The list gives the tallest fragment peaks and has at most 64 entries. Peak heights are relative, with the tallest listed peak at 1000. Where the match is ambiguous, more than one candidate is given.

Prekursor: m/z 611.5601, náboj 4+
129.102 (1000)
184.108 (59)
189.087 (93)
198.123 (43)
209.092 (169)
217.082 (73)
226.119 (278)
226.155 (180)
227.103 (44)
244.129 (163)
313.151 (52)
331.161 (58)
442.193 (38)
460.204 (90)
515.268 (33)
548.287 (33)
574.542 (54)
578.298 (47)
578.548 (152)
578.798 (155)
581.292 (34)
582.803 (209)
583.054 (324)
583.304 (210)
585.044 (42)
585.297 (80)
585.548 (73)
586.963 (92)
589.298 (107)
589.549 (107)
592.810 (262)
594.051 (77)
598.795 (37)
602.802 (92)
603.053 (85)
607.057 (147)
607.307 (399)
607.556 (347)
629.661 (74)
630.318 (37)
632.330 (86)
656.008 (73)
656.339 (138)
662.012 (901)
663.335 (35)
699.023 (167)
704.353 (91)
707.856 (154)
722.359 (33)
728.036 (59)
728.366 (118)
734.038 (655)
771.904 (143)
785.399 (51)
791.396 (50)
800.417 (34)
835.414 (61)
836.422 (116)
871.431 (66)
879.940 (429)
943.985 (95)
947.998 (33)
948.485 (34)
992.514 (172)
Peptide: DKSEPKSEKTEHRSERAETKA [0.99]
Modified residues: none; Chemical formula: C99H167N33O39; Calculated mass: 2442.2099 Da; Error: +0.6 ppm; Share of listed intensity explained: 63%; Bond coverage: 11 of 20; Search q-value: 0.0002; Organism: Trichoplusia ni
Matched peaks:
129.102 (1000) "?"
184.108 (59) "?"
189.087 (93) "int. SE-CO"
198.123 (43) "?"
209.092 (169) "?"
217.082 (73) "int. SE"
226.119 (278) "b2-H2O+"
226.155 (180) "int. PK"
227.103 (44) "b2-NH3+"
244.129 (163) "b2+"
313.151 (52) "b3-H2O+"
331.161 (58) "b3+"
442.193 (38) "b4-H2O+"
460.204 (90) "b4+"
515.268 (33) "b9++"
548.287 (33) "?"
574.542 (54) "?"
578.298 (47) "?"
578.548 (152) "?"
578.798 (155) "?"
581.292 (34) "?"
582.803 (209) "y20++++"
583.054 (324) "y20++++ isotope"
583.304 (210) "y20++++ 2nd isotope"
585.044 (42) "?"
585.297 (80) "?"
585.548 (73) "?"
586.963 (92) "y15+++"
589.298 (107) "?"
589.549 (107) "?"
592.810 (262) "y10++"
594.051 (77) "?"
598.795 (37) "?"
602.802 (92) "?"
603.053 (85) "?"
607.057 (147) "p-H2O++++"
607.307 (399) "p-NH3++++"
607.556 (347) "p-NH3++++ isotope"
629.661 (74) "y16+++"
630.318 (37) "?"
632.330 (86) "?"
656.008 (73) "?"
656.339 (138) "?"
662.012 (901) "y17+++"
663.335 (35) "?"
699.023 (167) "?"
704.353 (91) "?"
707.856 (154) "y12++"
722.359 (33) "?"
728.036 (59) "?"
728.366 (118) "?"
734.038 (655) "y19+++"
771.904 (143) "y13++"
785.399 (51) "b20+++"
791.396 (50) "?"
800.417 (34) "?"
835.414 (61) "?"
836.422 (116) "y14++"
871.431 (66) "y15-NH3++"
879.940 (429) "y15++"
943.985 (95) "y16++"
947.998 (33) "?"
948.485 (34) "?"
992.514 (172) "y17++"

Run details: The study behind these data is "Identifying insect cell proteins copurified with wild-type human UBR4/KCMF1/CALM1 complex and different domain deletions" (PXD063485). Taxon: Trichoplusia ni. Sample conditions: strain: High Five cells; material: purified recombinant human UBR4/KCMF1/CALM1 complex with copurified insect proteins; extract: HisTrap affinity and size-exclusion purification. Proteins were digested with Asp-N. MS instrument: Orbitrap Exploris 480 | fragmentation: HCD.